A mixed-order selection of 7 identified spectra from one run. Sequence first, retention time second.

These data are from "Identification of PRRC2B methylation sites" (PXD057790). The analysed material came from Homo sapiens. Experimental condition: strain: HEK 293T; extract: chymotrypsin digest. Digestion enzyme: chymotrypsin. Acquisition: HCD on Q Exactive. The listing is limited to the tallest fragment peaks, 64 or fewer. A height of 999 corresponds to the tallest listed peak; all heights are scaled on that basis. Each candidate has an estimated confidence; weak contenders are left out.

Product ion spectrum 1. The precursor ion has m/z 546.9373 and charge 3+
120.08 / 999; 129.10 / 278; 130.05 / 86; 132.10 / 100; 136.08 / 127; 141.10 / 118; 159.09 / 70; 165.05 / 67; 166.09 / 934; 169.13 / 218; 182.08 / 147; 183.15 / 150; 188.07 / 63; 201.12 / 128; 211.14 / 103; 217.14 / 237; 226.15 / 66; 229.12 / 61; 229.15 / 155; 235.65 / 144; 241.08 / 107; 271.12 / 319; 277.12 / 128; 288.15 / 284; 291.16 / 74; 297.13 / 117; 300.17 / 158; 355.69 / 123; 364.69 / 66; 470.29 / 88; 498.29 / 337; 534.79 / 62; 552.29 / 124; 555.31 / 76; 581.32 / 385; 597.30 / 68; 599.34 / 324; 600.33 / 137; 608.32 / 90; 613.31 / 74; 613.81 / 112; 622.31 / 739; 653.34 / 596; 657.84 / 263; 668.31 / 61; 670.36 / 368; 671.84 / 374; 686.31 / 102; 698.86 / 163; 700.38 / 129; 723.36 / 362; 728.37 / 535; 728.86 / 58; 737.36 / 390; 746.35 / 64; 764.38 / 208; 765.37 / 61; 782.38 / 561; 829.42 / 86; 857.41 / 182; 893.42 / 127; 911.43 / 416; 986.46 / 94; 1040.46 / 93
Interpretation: MRPLTEEETRVMF
Estimated confidence: 99%
Other candidates: -
Fragment matches:
120.08 / 999 "immonium F"; 129.10 / 278 "?"; 130.05 / 86 "?"; 132.10 / 100 "?"; 136.08 / 127 "?"; 141.10 / 118 "?"; 159.09 / 70 "?"; 165.05 / 67 "?"; 166.09 / 934 "y1"; 169.13 / 218 "?"; 182.08 / 147 "?"; 183.15 / 150 "int. PL-CO"; 188.07 / 63 "?"; 201.12 / 128 "?"; 211.14 / 103 "int. PL"; 217.14 / 237 "?"; 226.15 / 66 "?"; 229.12 / 61 "?"; 229.15 / 155 "?"; 235.65 / 144 "?"; 241.08 / 107 "?"; 271.12 / 319 "b2-NH3"; 277.12 / 128 "?"; 288.15 / 284 "b2"; 291.16 / 74 "b5-H2O++"; 297.13 / 117 "y2"; 300.17 / 158 "b5++"; 355.69 / 123 "b6-H2O++"; 364.69 / 66 "b6++"; 470.29 / 88 "a4"; 498.29 / 337 "b4"; 534.79 / 62 "?"; 552.29 / 124 "y4"; 555.31 / 76 "?"; 581.32 / 385 "b5-H2O"; 597.30 / 68 "?"; 599.34 / 324 "b5"; 600.33 / 137 "?"; 608.32 / 90 "?"; 613.31 / 74 "b10-H2O++"; 613.81 / 112 "?"; 622.31 / 739 "b10++"; 653.34 / 596 "y5"; 657.84 / 263 "?"; 668.31 / 61 "?"; 670.36 / 368 "?"; 671.84 / 374 "b11++"; 686.31 / 102 "?"; 698.86 / 163 "?"; 700.38 / 129 "a6"; 723.36 / 362 "?"; 728.37 / 535 "b6"; 728.86 / 58 "?"; 737.36 / 390 "b12++"; 746.35 / 64 "?"; 764.38 / 208 "y6-H2O"; 765.37 / 61 "y6-NH3"; 782.38 / 561 "y6"; 829.42 / 86 "a7"; 857.41 / 182 "b7"; 893.42 / 127 "y7-H2O"; 911.43 / 416 "y7"; 986.46 / 94 "b8"; 1040.46 / 93 "y8"
Recorded at 43.1 min

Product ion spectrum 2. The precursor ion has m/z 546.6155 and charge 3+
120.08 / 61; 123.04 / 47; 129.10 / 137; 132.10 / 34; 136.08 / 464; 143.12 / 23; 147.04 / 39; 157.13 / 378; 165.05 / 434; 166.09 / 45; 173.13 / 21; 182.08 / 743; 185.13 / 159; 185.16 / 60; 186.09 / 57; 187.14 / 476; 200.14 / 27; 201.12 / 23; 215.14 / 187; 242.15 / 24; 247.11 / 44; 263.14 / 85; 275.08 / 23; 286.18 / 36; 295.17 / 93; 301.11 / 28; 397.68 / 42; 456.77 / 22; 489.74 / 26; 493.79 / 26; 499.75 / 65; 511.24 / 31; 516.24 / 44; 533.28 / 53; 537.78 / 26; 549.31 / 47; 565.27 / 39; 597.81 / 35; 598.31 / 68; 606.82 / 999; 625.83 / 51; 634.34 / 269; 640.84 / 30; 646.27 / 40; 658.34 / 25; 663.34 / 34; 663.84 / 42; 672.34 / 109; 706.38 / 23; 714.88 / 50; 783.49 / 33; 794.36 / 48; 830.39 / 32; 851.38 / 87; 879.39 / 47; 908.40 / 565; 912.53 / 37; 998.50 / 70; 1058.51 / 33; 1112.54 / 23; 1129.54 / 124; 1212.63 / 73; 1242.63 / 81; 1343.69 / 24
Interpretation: TIAKRNVEGQDMLY
Estimated confidence: 99%
Other candidates: -
Fragment matches:
120.08 / 61 "?"; 123.04 / 47 "?"; 129.10 / 137 "?"; 132.10 / 34 "?"; 136.08 / 464 "immonium Y"; 143.12 / 23 "?"; 147.04 / 39 "?"; 157.13 / 378 "?"; 165.05 / 434 "?"; 166.09 / 45 "?"; 173.13 / 21 "?"; 182.08 / 743 "y1"; 185.13 / 159 "?"; 185.16 / 60 "?"; 186.09 / 57 "int. GQ"; 187.14 / 476 "a2"; 200.14 / 27 "int. AK"; 201.12 / 23 "?"; 215.14 / 187 "b2"; 242.15 / 24 "?"; 247.11 / 44 "?"; 263.14 / 85 "?"; 275.08 / 23 "?"; 286.18 / 36 "b3"; 295.17 / 93 "y2"; 301.11 / 28 "int. GQD"; 397.68 / 42 "?"; 456.77 / 22 "b8++"; 489.74 / 26 "?"; 493.79 / 26 "?"; 499.75 / 65 "?"; 511.24 / 31 "?"; 516.24 / 44 "?"; 533.28 / 53 "?"; 537.78 / 26 "?"; 549.31 / 47 "b10++"; 565.27 / 39 "?"; 597.81 / 35 "b11-H2O++"; 598.31 / 68 "b11-NH3++"; 606.82 / 999 "b11++"; 625.83 / 51 "?"; 634.34 / 269 "?"; 640.84 / 30 "?"; 646.27 / 40 "?"; 658.34 / 25 "?"; 663.34 / 34 "b12-H2O++"; 663.84 / 42 "b12-H2O++ 13C"; 672.34 / 109 "b12++"; 706.38 / 23 "?"; 714.88 / 50 "?"; 783.49 / 33 "b7"; 794.36 / 48 "?"; 830.39 / 32 "?"; 851.38 / 87 "?"; 879.39 / 47 "?"; 908.40 / 565 "?"; 912.53 / 37 "b8"; 998.50 / 70 "?"; 1058.51 / 33 "?"; 1112.54 / 23 "?"; 1129.54 / 124 "?"; 1212.63 / 73 "b11"; 1242.63 / 81 "?"; 1343.69 / 24 "?"
Further peaks fit a co-eluting peptide: ALGGC[+57.0215]TNRPF/2 at m/z 546.77, with 166.09 (y1); 185.13 (b2); 242.15 (b3); 263.14 (y2); 533.28 (y4); 794.36 (y6); 830.39 (b8); 851.38 (y7); 908.40 (y8)
Recorded at 32.3 min

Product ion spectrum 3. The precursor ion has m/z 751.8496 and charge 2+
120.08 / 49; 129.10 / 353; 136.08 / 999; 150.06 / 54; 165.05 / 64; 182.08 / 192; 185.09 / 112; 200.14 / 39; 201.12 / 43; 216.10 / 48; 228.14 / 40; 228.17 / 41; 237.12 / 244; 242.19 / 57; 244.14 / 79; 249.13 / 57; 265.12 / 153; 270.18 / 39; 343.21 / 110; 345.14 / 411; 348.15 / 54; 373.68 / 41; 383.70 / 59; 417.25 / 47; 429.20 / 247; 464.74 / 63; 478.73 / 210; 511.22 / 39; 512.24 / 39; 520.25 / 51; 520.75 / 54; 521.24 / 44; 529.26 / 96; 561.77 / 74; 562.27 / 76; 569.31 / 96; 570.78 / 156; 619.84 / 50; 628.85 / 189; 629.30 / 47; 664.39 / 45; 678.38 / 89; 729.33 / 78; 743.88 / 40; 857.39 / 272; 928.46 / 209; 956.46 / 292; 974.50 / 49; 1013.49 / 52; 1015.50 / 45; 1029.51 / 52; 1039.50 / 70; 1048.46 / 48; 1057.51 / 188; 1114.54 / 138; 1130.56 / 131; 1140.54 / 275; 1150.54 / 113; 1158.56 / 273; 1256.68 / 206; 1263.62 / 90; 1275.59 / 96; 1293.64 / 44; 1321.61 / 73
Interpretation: SRVPEC[+57.0215]QVTTYY
Estimated confidence: 99%
Other candidates: -
Fragment matches:
120.08 / 49 "?"; 129.10 / 353 "?"; 136.08 / 999 "immonium Y"; 150.06 / 54 "?"; 165.05 / 64 "?"; 182.08 / 192 "y1"; 185.09 / 112 "?"; 200.14 / 39 "int. QV-CO"; 201.12 / 43 "int. VT"; 216.10 / 48 "?"; 228.14 / 40 "int. QV"; 228.17 / 41 "?"; 237.12 / 244 "int. TY-CO"; 242.19 / 57 "?"; 244.14 / 79 "b2"; 249.13 / 57 "?"; 265.12 / 153 "int. TY"; 270.18 / 39 "?"; 343.21 / 110 "b3"; 345.14 / 411 "y2"; 348.15 / 54 "?"; 373.68 / 41 "?"; 383.70 / 59 "?"; 417.25 / 47 "?"; 429.20 / 247 "b7++"; 464.74 / 63 "?"; 478.73 / 210 "b8++"; 511.22 / 39 "?"; 512.24 / 39 "?"; 520.25 / 51 "b9-H2O++"; 520.75 / 54 "b9-NH3++"; 521.24 / 44 "?"; 529.26 / 96 "b9++"; 561.77 / 74 "?"; 562.27 / 76 "?"; 569.31 / 96 "b5"; 570.78 / 156 "b10-H2O++"; 619.84 / 50 "?"; 628.85 / 189 "?"; 629.30 / 47 "?"; 664.39 / 45 "?"; 678.38 / 89 "?"; 729.33 / 78 "b6"; 743.88 / 40 "?"; 857.39 / 272 "b7"; 928.46 / 209 "a8"; 956.46 / 292 "b8"; 974.50 / 49 "?"; 1013.49 / 52 "?"; 1015.50 / 45 "?"; 1029.51 / 52 "?"; 1039.50 / 70 "b9-H2O"; 1048.46 / 48 "?"; 1057.51 / 188 "b9"; 1114.54 / 138 "?"; 1130.56 / 131 "a10"; 1140.54 / 275 "b10-H2O"; 1150.54 / 113 "?"; 1158.56 / 273 "b10"; 1256.68 / 206 "?"; 1263.62 / 90 "?"; 1275.59 / 96 "?"; 1293.64 / 44 "?"; 1321.61 / 73 "?"
Recorded at 34.5 min

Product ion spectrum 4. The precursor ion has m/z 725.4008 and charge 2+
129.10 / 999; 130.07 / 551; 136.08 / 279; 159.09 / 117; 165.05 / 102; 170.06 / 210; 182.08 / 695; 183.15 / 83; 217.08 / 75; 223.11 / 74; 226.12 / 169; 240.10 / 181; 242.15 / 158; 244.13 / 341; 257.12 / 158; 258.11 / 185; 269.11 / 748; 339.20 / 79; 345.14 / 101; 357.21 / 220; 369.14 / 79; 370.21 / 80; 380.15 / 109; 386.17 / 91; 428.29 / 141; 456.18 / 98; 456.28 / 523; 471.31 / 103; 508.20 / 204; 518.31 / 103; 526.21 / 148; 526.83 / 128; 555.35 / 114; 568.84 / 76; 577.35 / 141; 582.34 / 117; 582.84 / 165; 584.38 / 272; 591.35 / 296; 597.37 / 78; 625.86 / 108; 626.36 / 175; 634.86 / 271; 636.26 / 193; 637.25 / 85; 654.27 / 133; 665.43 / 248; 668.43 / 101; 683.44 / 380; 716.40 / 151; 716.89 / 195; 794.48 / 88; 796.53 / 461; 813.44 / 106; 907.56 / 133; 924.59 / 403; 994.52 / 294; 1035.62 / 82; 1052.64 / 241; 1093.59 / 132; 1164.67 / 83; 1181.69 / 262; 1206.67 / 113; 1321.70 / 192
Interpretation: KDLVKVIQQESY
Estimated confidence: 99%
Other candidates: -
Fragment matches:
129.10 / 999 "?"; 130.07 / 551 "?"; 136.08 / 279 "immonium Y"; 159.09 / 117 "?"; 165.05 / 102 "?"; 170.06 / 210 "?"; 182.08 / 695 "y1"; 183.15 / 83 "?"; 217.08 / 75 "int. ES"; 223.11 / 74 "?"; 226.12 / 169 "b2-H2O"; 240.10 / 181 "int. QE-H2O"; 242.15 / 158 "int. IQ"; 244.13 / 341 "b2"; 257.12 / 158 "int. QQ"; 258.11 / 185 "int. QE"; 269.11 / 748 "y2"; 339.20 / 79 "b3-H2O"; 345.14 / 101 "int. QES"; 357.21 / 220 "b3"; 369.14 / 79 "?"; 370.21 / 80 "int. IQQ"; 380.15 / 109 "y3-H2O"; 386.17 / 91 "int. QQE"; 428.29 / 141 "a4"; 456.18 / 98 "?"; 456.28 / 523 "b4"; 471.31 / 103 "?"; 508.20 / 204 "y4-H2O"; 518.31 / 103 "b9-NH3++"; 526.21 / 148 "y4"; 526.83 / 128 "b9++"; 555.35 / 114 "?"; 568.84 / 76 "?"; 577.35 / 141 "?"; 582.34 / 117 "b10-H2O++"; 582.84 / 165 "b10-NH3++"; 584.38 / 272 "b5"; 591.35 / 296 "b10++"; 597.37 / 78 "?"; 625.86 / 108 "b11-H2O++"; 626.36 / 175 "b11-NH3++"; 634.86 / 271 "b11++"; 636.26 / 193 "y5-H2O"; 637.25 / 85 "?"; 654.27 / 133 "y5"; 665.43 / 248 "b6-H2O"; 668.43 / 101 "?"; 683.44 / 380 "b6"; 716.40 / 151 "prec-H2O++"; 716.89 / 195 "prec-NH3++"; 794.48 / 88 "?"; 796.53 / 461 "b7"; 813.44 / 106 "?"; 907.56 / 133 "b8-NH3"; 924.59 / 403 "b8"; 994.52 / 294 "y8"; 1035.62 / 82 "b9-NH3"; 1052.64 / 241 "b9"; 1093.59 / 132 "y9"; 1164.67 / 83 "b10-NH3"; 1181.69 / 262 "b10"; 1206.67 / 113 "y10"; 1321.70 / 192 "y11"
Recorded at 37.0 min

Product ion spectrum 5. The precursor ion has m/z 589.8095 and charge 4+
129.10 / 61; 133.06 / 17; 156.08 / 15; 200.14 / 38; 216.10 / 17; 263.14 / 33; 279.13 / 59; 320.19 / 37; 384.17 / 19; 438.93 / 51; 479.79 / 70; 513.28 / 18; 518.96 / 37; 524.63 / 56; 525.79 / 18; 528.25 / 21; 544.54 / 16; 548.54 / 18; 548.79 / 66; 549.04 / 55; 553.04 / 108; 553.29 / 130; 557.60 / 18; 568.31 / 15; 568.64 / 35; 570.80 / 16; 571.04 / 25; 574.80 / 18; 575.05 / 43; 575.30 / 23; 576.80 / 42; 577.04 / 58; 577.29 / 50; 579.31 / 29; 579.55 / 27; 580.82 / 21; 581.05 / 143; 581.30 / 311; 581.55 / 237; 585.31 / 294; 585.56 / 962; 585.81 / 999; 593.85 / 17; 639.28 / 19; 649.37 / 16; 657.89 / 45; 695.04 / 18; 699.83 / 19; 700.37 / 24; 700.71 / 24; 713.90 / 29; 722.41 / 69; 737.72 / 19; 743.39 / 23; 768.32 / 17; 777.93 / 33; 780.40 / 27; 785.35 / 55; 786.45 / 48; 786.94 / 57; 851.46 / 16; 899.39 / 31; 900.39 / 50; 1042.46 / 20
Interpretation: QERNQEQEKVERRRQVPF
Estimated confidence: 99%
Other candidates: -
Fragment matches:
129.10 / 61 "?"; 133.06 / 17 "?"; 156.08 / 15 "?"; 200.14 / 38 "?"; 216.10 / 17 "?"; 263.14 / 33 "y2"; 279.13 / 59 "?"; 320.19 / 37 "y7+++"; 384.17 / 19 "b6-H2O++"; 438.93 / 51 "y10+++"; 479.79 / 70 "y7++"; 513.28 / 18 "?"; 518.96 / 37 "?"; 524.63 / 56 "y12+++"; 525.79 / 18 "?"; 528.25 / 21 "b4"; 544.54 / 16 "?"; 548.54 / 18 "?"; 548.79 / 66 "?"; 549.04 / 55 "?"; 553.04 / 108 "?"; 553.29 / 130 "?"; 557.60 / 18 "?"; 568.31 / 15 "?"; 568.64 / 35 "?"; 570.80 / 16 "?"; 571.04 / 25 "?"; 574.80 / 18 "?"; 575.05 / 43 "?"; 575.30 / 23 "?"; 576.80 / 42 "?"; 577.04 / 58 "?"; 577.29 / 50 "?"; 579.31 / 29 "?"; 579.55 / 27 "?"; 580.82 / 21 "?"; 581.05 / 143 "?"; 581.30 / 311 "?"; 581.55 / 237 "?"; 585.31 / 294 "prec-H2O++++"; 585.56 / 962 "prec-NH3++++"; 585.81 / 999 "prec-NH3++++ 13C"; 593.85 / 17 "y9++"; 639.28 / 19 "b5-NH3"; 649.37 / 16 "y10-NH3++"; 657.89 / 45 "y10++"; 695.04 / 18 "?"; 699.83 / 19 "b11++"; 700.37 / 24 "?"; 700.71 / 24 "?"; 713.90 / 29 "y11-NH3++"; 722.41 / 69 "y11++"; 737.72 / 19 "?"; 743.39 / 23 "y17+++"; 768.32 / 17 "b6-NH3"; 777.93 / 33 "y12-NH3++"; 780.40 / 27 "?"; 785.35 / 55 "b6"; 786.45 / 48 "?"; 786.94 / 57 "?"; 851.46 / 16 "?"; 899.39 / 31 "?"; 900.39 / 50 "?"; 1042.46 / 20 "b8"
Recorded at 23.4 min

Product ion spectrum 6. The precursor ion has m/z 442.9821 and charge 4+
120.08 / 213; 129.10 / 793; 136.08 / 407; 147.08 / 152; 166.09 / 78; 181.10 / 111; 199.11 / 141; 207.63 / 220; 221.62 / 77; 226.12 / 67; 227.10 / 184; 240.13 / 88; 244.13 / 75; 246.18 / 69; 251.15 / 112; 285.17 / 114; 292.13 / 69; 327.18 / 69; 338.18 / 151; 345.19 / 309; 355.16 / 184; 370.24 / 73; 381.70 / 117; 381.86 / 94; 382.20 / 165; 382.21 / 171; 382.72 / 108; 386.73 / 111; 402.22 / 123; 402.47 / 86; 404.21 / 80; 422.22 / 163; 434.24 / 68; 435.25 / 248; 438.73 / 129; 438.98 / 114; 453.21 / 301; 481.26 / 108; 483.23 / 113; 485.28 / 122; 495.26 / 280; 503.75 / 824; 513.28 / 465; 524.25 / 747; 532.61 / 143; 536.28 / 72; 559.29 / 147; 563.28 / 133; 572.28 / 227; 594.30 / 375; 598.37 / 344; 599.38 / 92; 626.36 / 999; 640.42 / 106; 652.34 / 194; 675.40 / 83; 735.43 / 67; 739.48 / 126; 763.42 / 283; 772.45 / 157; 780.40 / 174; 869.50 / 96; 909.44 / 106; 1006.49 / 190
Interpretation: RTSPALHPEQKADRY
Estimated confidence: 99%
Other candidates: -
Fragment matches:
120.08 / 213 "?"; 129.10 / 793 "?"; 136.08 / 407 "immonium Y"; 147.08 / 152 "?"; 166.09 / 78 "?"; 181.10 / 111 "?"; 199.11 / 141 "int. PE-CO"; 207.63 / 220 "?"; 221.62 / 77 "b4++"; 226.12 / 67 "?"; 227.10 / 184 "int. PE"; 240.13 / 88 "?"; 244.13 / 75 "?"; 246.18 / 69 "?"; 251.15 / 112 "int. LH"; 285.17 / 114 "?"; 292.13 / 69 "?"; 327.18 / 69 "b3-H2O"; 338.18 / 151 "y2"; 345.19 / 309 "b3"; 355.16 / 184 "int. PEQ"; 370.24 / 73 "?"; 381.70 / 117 "y6-H2O++"; 381.86 / 94 "y9+++"; 382.20 / 165 "?"; 382.21 / 171 "b7++"; 382.72 / 108 "?"; 386.73 / 111 "?"; 402.22 / 123 "?"; 402.47 / 86 "?"; 404.21 / 80 "?"; 422.22 / 163 "?"; 434.24 / 68 "?"; 435.25 / 248 "?"; 438.73 / 129 "prec-NH3++++"; 438.98 / 114 "prec-NH3++++ 13C"; 453.21 / 301 "y3"; 481.26 / 108 "?"; 483.23 / 113 "?"; 485.28 / 122 "a5"; 495.26 / 280 "?"; 503.75 / 824 "y8++"; 513.28 / 465 "b5"; 524.25 / 747 "y4"; 532.61 / 143 "?"; 536.28 / 72 "?"; 559.29 / 147 "b10++"; 563.28 / 133 "y9-H2O++"; 572.28 / 227 "y9++"; 594.30 / 375 "?"; 598.37 / 344 "a6"; 599.38 / 92 "?"; 626.36 / 999 "b6"; 640.42 / 106 "?"; 652.34 / 194 "y5"; 675.40 / 83 "?"; 735.43 / 67 "a7"; 739.48 / 126 "?"; 763.42 / 283 "b7"; 772.45 / 157 "?"; 780.40 / 174 "y6"; 869.50 / 96 "?"; 909.44 / 106 "y7"; 1006.49 / 190 "y8"
Recorded at 21.1 min

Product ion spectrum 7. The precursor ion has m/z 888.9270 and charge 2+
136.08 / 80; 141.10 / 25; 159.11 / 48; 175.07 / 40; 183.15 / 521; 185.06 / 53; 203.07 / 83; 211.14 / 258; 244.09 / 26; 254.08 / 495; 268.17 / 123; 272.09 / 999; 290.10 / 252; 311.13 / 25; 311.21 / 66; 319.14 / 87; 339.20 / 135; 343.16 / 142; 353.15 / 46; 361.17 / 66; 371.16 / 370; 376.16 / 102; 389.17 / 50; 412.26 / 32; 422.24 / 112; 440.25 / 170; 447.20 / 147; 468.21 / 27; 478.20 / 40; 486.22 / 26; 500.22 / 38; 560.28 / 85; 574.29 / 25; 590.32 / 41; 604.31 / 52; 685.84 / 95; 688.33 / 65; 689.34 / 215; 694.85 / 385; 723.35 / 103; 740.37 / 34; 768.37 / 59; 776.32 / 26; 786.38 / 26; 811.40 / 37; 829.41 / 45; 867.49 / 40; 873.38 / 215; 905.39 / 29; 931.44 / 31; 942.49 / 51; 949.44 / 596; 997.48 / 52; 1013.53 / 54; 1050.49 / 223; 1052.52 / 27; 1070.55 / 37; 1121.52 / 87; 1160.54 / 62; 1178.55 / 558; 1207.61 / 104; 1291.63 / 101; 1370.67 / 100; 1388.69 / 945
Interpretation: DSSVPIGATPEYLAGHY
Estimated confidence: 99%
Other candidates: -
Fragment matches:
136.08 / 80 "immonium Y"; 141.10 / 25 "?"; 159.11 / 48 "?"; 175.07 / 40 "a2"; 183.15 / 521 "int. PI-CO"; 185.06 / 53 "b2-H2O"; 203.07 / 83 "b2"; 211.14 / 258 "int. PI"; 244.09 / 26 "?"; 254.08 / 495 "?"; 268.17 / 123 "int. PIG"; 272.09 / 999 "b3-H2O"; 290.10 / 252 "b3"; 311.13 / 25 "?"; 311.21 / 66 "?"; 319.14 / 87 "y2"; 339.20 / 135 "int. PIGA"; 343.16 / 142 "?"; 353.15 / 46 "?"; 361.17 / 66 "a4"; 371.16 / 370 "b4-H2O"; 376.16 / 102 "y3"; 389.17 / 50 "b4"; 412.26 / 32 "?"; 422.24 / 112 "?"; 440.25 / 170 "int. PIGAT"; 447.20 / 147 "y4"; 468.21 / 27 "b5-H2O"; 478.20 / 40 "?"; 486.22 / 26 "b5"; 500.22 / 38 "?"; 560.28 / 85 "y5"; 574.29 / 25 "int. PEYLA"; 590.32 / 41 "?"; 604.31 / 52 "?"; 685.84 / 95 "y13-H2O++"; 688.33 / 65 "?"; 689.34 / 215 "?"; 694.85 / 385 "y13++"; 723.35 / 103 "y6"; 740.37 / 34 "?"; 768.37 / 59 "?"; 776.32 / 26 "?"; 786.38 / 26 "?"; 811.40 / 37 "?"; 829.41 / 45 "?"; 867.49 / 40 "?"; 873.38 / 215 "?"; 905.39 / 29 "?"; 931.44 / 31 "y8-H2O"; 942.49 / 51 "?"; 949.44 / 596 "y8"; 997.48 / 52 "?"; 1013.53 / 54 "?"; 1050.49 / 223 "y9"; 1052.52 / 27 "?"; 1070.55 / 37 "?"; 1121.52 / 87 "y10"; 1160.54 / 62 "y11-H2O"; 1178.55 / 558 "y11"; 1207.61 / 104 "?"; 1291.63 / 101 "y12"; 1370.67 / 100 "y13-H2O"; 1388.69 / 945 "y13"
Recorded at 47.2 min